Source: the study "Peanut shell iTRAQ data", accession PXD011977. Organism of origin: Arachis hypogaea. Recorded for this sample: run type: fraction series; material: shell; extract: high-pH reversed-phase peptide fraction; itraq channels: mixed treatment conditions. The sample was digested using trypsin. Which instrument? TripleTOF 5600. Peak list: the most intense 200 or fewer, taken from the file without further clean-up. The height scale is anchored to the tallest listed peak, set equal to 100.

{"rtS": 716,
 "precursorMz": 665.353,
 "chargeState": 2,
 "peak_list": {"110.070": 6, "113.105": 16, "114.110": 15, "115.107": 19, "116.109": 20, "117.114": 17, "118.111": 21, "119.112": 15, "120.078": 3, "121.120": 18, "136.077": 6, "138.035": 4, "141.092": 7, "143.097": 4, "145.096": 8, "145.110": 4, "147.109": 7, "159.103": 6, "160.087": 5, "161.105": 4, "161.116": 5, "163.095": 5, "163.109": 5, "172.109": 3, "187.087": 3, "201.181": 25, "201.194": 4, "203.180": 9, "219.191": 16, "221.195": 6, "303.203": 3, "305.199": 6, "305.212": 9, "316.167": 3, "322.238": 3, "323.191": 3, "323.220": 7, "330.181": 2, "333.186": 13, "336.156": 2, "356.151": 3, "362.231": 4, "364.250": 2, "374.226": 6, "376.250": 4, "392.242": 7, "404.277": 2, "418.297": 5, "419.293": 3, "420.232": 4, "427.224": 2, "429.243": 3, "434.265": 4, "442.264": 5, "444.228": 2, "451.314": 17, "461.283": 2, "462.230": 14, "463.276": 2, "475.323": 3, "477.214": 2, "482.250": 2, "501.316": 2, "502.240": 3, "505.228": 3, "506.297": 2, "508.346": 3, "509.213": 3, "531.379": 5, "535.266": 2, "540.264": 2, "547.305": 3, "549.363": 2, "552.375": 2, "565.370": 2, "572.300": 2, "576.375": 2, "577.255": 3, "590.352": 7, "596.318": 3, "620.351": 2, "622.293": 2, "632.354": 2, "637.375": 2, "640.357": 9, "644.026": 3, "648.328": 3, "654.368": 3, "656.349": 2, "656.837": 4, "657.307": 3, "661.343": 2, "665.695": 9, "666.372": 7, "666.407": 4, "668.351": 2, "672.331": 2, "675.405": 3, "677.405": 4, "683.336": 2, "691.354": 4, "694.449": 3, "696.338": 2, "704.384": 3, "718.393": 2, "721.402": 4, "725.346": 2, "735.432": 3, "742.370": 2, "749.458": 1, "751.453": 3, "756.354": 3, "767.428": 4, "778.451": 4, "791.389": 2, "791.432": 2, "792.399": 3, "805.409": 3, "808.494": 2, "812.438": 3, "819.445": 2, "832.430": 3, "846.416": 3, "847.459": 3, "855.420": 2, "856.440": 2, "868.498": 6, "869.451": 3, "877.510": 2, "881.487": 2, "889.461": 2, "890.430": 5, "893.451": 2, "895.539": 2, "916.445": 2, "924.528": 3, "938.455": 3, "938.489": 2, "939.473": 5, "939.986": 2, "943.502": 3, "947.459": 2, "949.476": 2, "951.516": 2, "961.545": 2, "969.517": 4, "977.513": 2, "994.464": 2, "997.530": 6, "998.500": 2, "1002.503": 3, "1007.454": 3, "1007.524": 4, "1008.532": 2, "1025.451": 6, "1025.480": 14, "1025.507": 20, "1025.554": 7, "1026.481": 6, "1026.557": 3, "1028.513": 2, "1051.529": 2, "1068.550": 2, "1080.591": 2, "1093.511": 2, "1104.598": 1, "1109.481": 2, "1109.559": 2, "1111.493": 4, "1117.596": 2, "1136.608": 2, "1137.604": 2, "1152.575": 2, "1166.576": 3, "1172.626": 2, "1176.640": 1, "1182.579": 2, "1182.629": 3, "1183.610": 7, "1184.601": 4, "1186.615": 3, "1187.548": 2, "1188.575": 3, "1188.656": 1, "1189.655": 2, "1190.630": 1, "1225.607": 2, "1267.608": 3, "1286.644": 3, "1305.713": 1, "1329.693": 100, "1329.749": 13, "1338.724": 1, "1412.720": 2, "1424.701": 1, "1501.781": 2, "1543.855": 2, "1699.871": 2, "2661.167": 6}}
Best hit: (itraq8)-SFTIDETRG (highly likely, 90%)
Calculated mass: 1328.6879 Da
Intensity explained: 33%
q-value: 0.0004
From protein: Uncharacterized protein (Ahy_B03g061946, A0A444ZST8)
Residues: 371-379
Residues the ladder does not order: T7-G9
What each peak is: 113.105 is tag reporter, 114.110 is tag reporter, 115.107 is tag reporter, 116.109 is tag reporter, 117.114 is tag reporter, 118.111 is tag reporter, 119.112 is tag reporter, 121.120 is tag reporter, 305.212 is tag ion, 333.186 is y(3), 364.250 is a(1), 392.242 is b(1), 462.230 is y(4), 577.255 is y(5), 640.357 is b(3), 656.349 is prec-H2O 2+, 656.837 is prec-NH3 2+, 672.331 is y(6)-H2O, 735.432 is b(4)-H2O, 791.389 is y(7), 938.455 is y(8), 1329.693 is prec